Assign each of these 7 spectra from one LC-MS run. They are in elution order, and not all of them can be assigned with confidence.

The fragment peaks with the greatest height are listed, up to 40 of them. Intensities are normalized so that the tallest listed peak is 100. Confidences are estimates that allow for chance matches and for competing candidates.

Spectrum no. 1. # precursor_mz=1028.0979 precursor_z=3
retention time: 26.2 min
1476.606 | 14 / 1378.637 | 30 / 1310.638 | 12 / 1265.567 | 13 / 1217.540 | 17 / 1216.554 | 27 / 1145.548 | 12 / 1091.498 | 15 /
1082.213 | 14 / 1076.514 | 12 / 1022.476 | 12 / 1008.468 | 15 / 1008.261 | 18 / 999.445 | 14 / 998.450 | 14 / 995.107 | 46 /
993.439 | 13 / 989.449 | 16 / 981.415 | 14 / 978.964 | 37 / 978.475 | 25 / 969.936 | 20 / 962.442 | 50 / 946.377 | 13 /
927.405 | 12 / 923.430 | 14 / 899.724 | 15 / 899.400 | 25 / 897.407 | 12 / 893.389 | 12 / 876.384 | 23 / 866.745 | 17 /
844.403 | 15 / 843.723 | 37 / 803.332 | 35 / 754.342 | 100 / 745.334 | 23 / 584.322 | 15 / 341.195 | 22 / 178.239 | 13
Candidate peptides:
  TGEPS(+79.97)PPHDVLHEPPDTVS(+79.97)DDDKDHGK picked at isotope +1 70%
  TGEPS(+79.97)PPHDVLHEPPDT(+79.97)VSDDDKDHGK picked at isotope +1 10%
  T(+79.97)GEPSPPHDVLHEPPDTVS(+79.97)DDDKDHGK picked at isotope +1 5%
The doubt is over which residue is modified.
Precursor neutral mass: 3081.272 Da (M+1 peak)
Peak annotations (best match): 341.195 [y3], 584.322 [y5], 754.342 [y14-H3PO4^2], 803.332 [y14^2], 844.403 [b16-H3PO4^2], 893.389 [b16^2], 993.439 [b18^2], 995.107 [prec-H3PO4^3], 999.445 [b10-H3PO4], 1216.554 [y22-H3PO4^2], 1265.567 [y22^2], 1378.637 [b13-H3PO4], 1476.606 [b13]

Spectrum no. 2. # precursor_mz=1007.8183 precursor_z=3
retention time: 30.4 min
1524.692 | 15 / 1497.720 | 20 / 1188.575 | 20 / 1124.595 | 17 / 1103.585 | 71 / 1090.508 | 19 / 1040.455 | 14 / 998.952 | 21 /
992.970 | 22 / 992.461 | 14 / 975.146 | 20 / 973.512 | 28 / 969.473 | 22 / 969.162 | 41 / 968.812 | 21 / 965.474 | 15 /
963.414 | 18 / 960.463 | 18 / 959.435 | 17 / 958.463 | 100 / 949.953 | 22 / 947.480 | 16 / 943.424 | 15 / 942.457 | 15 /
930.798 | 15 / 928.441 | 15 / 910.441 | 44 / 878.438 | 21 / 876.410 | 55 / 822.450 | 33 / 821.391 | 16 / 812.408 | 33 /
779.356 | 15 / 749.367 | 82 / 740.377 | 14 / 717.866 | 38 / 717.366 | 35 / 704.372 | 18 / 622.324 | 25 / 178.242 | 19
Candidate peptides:
  RPTTPAPTPTT(+79.97)PPQPPDPSKPPPGPM(+15.99)QH picked at isotope +1 65%
  RPTTPAPTPT(+79.97)TPPQPPDPSKPPPGPM(+15.99)QH picked at isotope +1 15%
The doubt is over which residue is modified.
Precursor neutral mass: 3020.433 Da (M+1 peak)
Peak annotations (best match): 622.324 [internal PPDPSK], 704.372 [b7-NH3], 717.366 [y14-CH4SO^2], 717.866 [y14-CH4SO^2 isotope], 749.367 [y14^2], 779.356 [y7], 812.408 [y8-CH4SO], 822.450 [b8], 876.410 [y8], 910.441 [y17^2], 965.474 [b18^2], 1103.585 [b11-H3PO4], 1124.595 [y11-CH4SO], 1188.575 [y11], 1497.720 [y14]

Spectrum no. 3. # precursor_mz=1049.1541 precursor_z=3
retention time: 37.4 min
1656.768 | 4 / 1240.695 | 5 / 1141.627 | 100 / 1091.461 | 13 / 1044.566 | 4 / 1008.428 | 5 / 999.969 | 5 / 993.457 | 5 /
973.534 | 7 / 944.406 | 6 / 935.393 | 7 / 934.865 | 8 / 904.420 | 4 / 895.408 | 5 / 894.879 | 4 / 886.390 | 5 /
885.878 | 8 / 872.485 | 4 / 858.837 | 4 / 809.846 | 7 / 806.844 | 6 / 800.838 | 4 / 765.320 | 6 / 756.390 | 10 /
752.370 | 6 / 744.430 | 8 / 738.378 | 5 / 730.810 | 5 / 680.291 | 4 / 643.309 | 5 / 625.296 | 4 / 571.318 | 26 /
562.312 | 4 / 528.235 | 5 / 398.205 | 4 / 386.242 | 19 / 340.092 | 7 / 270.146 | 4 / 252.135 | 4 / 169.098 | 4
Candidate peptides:
  S(+79.97)ATPATDGRAT(+79.97)PATEESTVPATQSSALPAAK picked at isotope +1 45%
  SAT(+79.97)PATDGRAT(+79.97)PATEESTVPATQSSALPAAK picked at isotope +1 35%
The doubt is over which residue is modified.
Precursor neutral mass: 3144.440 Da (M+1 peak)
Peak annotations (best match): 169.098 [internal PA], 252.135 [internal ATP-H2O], 270.146 [internal ATP], 340.092 [b3], 386.242 [y4], 398.205 [internal PATQ], 528.235 [internal PATEE], 562.312 [y12-H2O^2], 571.318 [y12^2], 744.430 [y8], 809.846 [b16-H3PO4^2], 858.837 [b16^2], 872.485 [y9], 973.534 [y10], 1008.428 [b10], 1044.566 [y11], 1091.461 [b11-H3PO4], 1141.627 [y12], 1240.695 [y13]

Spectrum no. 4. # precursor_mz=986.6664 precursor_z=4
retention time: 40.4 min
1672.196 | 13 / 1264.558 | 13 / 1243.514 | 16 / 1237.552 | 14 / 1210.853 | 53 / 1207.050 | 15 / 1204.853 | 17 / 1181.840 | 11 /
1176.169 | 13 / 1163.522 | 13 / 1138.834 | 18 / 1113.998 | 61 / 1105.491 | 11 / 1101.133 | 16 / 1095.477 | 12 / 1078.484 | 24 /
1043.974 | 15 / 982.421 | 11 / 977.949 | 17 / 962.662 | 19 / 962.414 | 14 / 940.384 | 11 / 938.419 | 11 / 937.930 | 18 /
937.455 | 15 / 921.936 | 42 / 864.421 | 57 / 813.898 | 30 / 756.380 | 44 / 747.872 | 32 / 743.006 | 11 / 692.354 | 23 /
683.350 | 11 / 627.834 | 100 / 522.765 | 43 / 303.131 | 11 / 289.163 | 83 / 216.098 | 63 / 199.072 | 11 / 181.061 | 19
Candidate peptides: none found
Precursor neutral mass: 3942.636 Da

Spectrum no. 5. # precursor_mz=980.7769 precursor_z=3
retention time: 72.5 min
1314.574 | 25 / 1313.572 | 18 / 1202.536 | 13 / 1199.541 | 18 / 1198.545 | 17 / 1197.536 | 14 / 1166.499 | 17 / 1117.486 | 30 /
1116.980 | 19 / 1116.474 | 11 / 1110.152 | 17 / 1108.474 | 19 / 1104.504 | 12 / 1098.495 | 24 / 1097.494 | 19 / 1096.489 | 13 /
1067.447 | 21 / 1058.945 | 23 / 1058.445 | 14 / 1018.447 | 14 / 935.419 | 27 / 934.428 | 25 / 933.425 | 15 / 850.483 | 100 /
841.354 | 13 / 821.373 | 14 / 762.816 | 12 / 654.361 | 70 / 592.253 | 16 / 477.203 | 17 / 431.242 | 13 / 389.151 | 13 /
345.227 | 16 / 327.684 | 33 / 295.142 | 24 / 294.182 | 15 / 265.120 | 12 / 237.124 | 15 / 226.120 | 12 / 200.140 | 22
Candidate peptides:
  TYET(+79.97)PPPS(+79.97)PGLDPTFSNQPVPPDAVR picked at isotope +1 20%
  TYET(+79.97)PPPSPGLDPTFS(+79.97)NQPVPPDAVR picked at isotope +1 15%
  TYETPPPS(+79.97)PGLDPTFS(+79.97)NQPVPPDAVR picked at isotope +1 10%
The doubt is over which residue is modified.
Precursor neutral mass: 2939.309 Da (M+1 peak)
Peak annotations (best match): 237.124 [a2], 265.120 [b2], 294.182 [internal PVP], 327.684 [y6^2], 345.227 [y3], 477.203 [b4-H3PO4], 654.361 [y6], 850.483 [y8]

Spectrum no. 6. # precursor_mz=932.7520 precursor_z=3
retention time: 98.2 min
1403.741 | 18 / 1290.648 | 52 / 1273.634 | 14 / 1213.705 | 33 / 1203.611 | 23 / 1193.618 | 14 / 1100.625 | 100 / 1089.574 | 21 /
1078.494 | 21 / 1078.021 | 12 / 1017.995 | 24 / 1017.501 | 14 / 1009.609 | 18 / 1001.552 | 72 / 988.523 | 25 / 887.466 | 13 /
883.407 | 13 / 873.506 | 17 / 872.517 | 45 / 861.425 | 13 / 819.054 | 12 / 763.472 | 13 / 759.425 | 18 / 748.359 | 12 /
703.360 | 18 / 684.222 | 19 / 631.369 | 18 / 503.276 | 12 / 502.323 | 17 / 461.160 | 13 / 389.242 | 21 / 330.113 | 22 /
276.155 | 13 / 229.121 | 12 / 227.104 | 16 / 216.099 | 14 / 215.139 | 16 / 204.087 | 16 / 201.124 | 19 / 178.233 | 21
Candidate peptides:
  LSN(+0.98)GS(+79.97)IDS(+79.97)TDDTSQIVELQELLEK picked at isotope +1 60%
  LSNGS(+79.97)IDSTDDTS(+79.97)QIVELQELLEK picked at isotope +2 5%
Precursor neutral mass: 2795.234 Da (M+1 peak)
Peak annotations (best match): 201.124 [b2], 216.099 [internal SQ], 229.121 [internal ID], 276.155 [y2], 389.242 [y3], 502.323 [y4], 631.369 [y5], 759.425 [y6], 872.517 [y7], 1001.552 [y8], 1100.625 [y9], 1213.705 [y10]

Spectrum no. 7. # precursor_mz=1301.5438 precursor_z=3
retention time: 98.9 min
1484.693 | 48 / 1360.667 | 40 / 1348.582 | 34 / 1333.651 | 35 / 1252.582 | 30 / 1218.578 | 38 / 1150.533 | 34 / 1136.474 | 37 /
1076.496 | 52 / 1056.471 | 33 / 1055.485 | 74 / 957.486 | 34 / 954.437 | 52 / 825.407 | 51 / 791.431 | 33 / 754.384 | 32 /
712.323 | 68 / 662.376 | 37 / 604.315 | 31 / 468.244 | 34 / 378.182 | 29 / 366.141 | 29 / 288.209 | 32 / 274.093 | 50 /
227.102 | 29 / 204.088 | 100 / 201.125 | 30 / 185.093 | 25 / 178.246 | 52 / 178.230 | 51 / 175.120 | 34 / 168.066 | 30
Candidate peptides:
  GLPYGGSC(+57.02)GGGIDGGGSS(+79.97)VTTS(+79.97)GEFSNDITELEDSFSK picked at isotope +1 10%
  GLPYGGSC(+57.02)GGGIDGGGS(+79.97)SVTTS(+79.97)GEFSNDITELEDSFSK picked at isotope +1 5%
  GLPYGGSC(+57.02)GGGIDGGGS(+79.97)S(+79.97)VTTSGEFSNDITELEDSFSK picked at isotope +1 5%
  GLPYGGSC(+57.02)GGGIDGGGSS(+79.97)VTT(+79.97)SGEFSNDITELEDSFSK picked at isotope +1 5%
The doubt is over which residue is modified.
Precursor neutral mass: 3901.610 Da (M+1 peak)
Peak annotations (best match): 468.244 [y4], 712.323 [y6], 825.407 [y7], 954.437 [y8], 1055.485 [y9], 1076.496 [b12], 1484.693 [y13]

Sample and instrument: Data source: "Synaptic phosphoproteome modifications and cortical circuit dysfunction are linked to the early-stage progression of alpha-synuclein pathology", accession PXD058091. This one is from Mus musculus. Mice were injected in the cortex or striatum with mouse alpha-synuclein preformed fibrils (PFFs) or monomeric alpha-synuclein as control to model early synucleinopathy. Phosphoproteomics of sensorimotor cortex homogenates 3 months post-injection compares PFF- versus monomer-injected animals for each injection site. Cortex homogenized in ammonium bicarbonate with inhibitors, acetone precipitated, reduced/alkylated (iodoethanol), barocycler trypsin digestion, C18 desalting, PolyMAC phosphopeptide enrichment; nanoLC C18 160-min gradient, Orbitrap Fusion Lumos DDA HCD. The sample: strain: C57; material: sensorimotor cortex homogenate; treatment: alpha-synuclein preformed fibrils; time: 3 months post-injection; extract: phosphopeptide enrichment (PolyMAC). Digestion: trypsin. The mass spectrometer used was Orbitrap Fusion Lumos, with HCD as the fragmentation method.